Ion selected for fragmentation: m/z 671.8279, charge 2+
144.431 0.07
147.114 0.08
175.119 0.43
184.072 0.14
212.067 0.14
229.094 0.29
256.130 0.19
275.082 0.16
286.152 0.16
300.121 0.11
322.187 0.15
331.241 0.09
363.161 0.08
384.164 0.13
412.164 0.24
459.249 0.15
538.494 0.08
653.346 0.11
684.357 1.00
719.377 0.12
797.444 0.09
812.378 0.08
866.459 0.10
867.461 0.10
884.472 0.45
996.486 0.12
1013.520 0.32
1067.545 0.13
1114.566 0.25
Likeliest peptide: NNTESLPQHFR (almost certain)
Modifications: none | Chemical formula: C57H87N19O19 | Precursor error: -1.0 ppm | Intensity explained: 65% | Neutral mass: 1341.641 Da
Ions assigned:
mz,ion
175.119,y_1
212.067,b_2-NH3
229.094,b_2
322.187,y_2
459.249,y_3
684.357,y_5
797.444,y_6
866.459,y_7-H2O
867.461,y_7-NH3
884.472,y_7
996.486,y_8-NH3
1013.520,y_8
1114.566,y_9

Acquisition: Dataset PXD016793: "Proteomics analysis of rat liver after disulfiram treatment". organism=Rattus norvegicus. Liver homogenized in sodium deoxycholate buffer, reduced/alkylated (TCEP, chloroacetamide), trypsin digested, SDB-RPS StageTip cleanup; nanoLC C18 120 min gradient, Q Exactive HF-X DDA top20 HCD positive mode; MaxQuant LFQ. Sample details: strain: Sprague-Dawley; material: liver; treatment: disulfiram; dose: 100 mg/kg body weight; medium: standard diet; time: 12 weeks. Digestion of the proteins employed trypsin. Fragmentation mode: HCD.